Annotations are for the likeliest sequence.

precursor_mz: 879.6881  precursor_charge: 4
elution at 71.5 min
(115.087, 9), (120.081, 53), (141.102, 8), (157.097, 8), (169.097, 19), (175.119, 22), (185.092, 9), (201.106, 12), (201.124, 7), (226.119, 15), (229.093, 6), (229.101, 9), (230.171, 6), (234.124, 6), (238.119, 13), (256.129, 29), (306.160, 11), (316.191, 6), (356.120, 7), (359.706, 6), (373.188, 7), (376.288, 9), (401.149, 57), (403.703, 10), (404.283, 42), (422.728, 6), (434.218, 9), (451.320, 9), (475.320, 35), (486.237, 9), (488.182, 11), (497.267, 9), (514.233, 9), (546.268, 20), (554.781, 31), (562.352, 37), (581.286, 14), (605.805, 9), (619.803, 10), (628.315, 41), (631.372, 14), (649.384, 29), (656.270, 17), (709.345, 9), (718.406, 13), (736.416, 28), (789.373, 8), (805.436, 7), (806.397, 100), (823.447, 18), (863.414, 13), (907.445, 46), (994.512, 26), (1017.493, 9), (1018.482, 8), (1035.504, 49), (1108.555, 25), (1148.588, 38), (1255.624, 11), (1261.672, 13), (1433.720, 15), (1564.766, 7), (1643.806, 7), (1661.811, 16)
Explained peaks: 175.12 is y1 +R, 306.16 is y2 +M, 434.22 is y3 +Q, 581.29 is y4 +F, 709.35 is y5 +Q, 806.40 is y6 +P, 403.70 is y6(2+), 907.45 is y7 +T, 1035.50 is y8 +Q, 1148.59 is y9 +L, 1261.67 is y10 +I, 1433.72 is y12 +GD, 1564.77 is y13 +M, 1661.81 is y14 +P, 404.28 is b1 +[TMTpro]-V, 475.32 is b2 +A, 562.35 is b3 +S, 649.38 is b4 +S, 736.42 is b5 +S, 823.45 is b6 +S, 994.51 is b8 +GN, 1108.56 is b9 +N, 1255.62 is b10 +F, 789.37 is y6-17, 1017.49 is y8-18, 1018.48 is y8-17, 1643.81 is y14-18, 631.37 is b4-18, 718.41 is b5-18, 805.44 is b6-18, 376.29 is a1, 141.10 is int PA-28, 157.10 is int SP-28, 169.10 is int PA, 185.09 is int SP, 201.11 is int PM-28, 201.12 is int LS, 226.12 is int PQ, 229.09 is int NN, 229.10 is int PM, 238.12 is int SPA-18, 256.13 is int SPA, 373.19 is int PQF, 401.15 is int PMGD, 514.23 is int PMGDI, 120.08 is Imm-F
Candidate: [TMTpro]-VASSSSGNNFLSGSPASPMGDILQTPQFQMR
Estimated confidence: 0.99
Mass error: +2.5 ppm; Bonds covered: 22 of 30; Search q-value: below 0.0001; Source protein: Nuclear mitotic apparatus protein 1 (NUMA1, Q14980); Protein positions: 187-217; Neutral mass: 3514.723 Da

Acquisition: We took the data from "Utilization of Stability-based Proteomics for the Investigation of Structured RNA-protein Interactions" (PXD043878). Sample organism: Homo sapiens. Conditions of this sample: strain: LNCaP; material: nuclear lysate. Digestion of the proteins employed trypsin. The mass spectrometer used was Orbitrap Exploris 480, with HCD as the fragmentation method.